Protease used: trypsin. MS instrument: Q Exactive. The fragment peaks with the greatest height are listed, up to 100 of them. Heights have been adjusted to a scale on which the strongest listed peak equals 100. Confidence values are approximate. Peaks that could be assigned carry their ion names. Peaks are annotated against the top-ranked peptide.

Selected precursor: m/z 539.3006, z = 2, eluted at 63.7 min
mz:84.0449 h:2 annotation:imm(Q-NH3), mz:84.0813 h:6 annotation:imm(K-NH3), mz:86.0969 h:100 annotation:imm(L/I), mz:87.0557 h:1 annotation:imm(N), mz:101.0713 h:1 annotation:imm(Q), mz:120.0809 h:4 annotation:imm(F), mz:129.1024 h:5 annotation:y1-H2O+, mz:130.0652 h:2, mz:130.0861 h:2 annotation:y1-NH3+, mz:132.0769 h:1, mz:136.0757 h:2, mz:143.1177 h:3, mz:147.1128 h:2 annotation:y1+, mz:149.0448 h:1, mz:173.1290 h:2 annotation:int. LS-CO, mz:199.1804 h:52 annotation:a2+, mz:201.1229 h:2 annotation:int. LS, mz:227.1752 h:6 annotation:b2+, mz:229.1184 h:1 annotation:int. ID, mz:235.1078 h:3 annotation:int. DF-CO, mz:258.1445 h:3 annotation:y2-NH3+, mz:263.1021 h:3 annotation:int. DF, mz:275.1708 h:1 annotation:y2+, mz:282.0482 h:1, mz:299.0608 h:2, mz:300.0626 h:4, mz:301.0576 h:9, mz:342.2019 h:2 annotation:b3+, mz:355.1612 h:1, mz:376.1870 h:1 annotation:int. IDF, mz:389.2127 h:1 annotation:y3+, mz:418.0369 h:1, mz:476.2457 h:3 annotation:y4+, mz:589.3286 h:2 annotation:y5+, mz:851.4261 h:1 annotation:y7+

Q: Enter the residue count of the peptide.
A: 9 residues in total.

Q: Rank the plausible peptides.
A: LIDFLSNQK
P(correct): 0.99